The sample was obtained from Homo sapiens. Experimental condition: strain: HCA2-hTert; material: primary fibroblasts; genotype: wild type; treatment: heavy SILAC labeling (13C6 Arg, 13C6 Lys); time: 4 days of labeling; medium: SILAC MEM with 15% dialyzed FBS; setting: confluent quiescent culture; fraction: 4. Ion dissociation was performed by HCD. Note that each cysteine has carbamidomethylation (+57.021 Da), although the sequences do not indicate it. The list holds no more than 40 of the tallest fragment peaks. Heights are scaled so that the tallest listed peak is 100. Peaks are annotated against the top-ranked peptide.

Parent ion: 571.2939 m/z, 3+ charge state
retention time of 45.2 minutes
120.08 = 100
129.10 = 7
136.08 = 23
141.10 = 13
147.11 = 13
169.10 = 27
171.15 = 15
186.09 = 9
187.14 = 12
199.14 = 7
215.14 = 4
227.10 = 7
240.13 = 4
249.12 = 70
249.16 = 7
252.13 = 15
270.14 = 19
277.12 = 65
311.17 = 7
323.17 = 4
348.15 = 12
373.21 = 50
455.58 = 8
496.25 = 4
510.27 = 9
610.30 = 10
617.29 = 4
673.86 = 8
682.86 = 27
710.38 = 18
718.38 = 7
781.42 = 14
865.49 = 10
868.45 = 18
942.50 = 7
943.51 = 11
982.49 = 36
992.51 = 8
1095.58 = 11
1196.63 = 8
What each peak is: Imm-F (120.08), a(2) (249.12), b(2) (277.12), y(3) (373.21), y(9) (982.49), y(13)++ (682.86), internal-AP (169.10), internal-PAT (270.14), y(8) (868.45), y(6) (710.38), internal-PAT-H2O (252.13), y(7) (781.42), internal-AP-CO (141.10), y(1) (147.11), b(3) (348.15), internal-TI-CO (187.14), y(10) (1095.58), y(4) (510.27), y(11) (1196.63), y(13)+++ (455.58), y(13)-H2O++ (673.86), y(14)++ (718.38), y(1)-H2O (129.10), internal-PE (227.10), b(6) (617.29), internal-APA (240.13), internal-TI (215.14)
Peptide call: FEAPATINSASLHPEK (99%)
PTMs: none | Matched intensity: 83% | Bond coverage: 11 of 15 | Taxon: Homo sapiens | Observed mass: 1710.860 Da | Order not shown by the fragments: F1-E2, P4-A5, S11-L12, P14-E15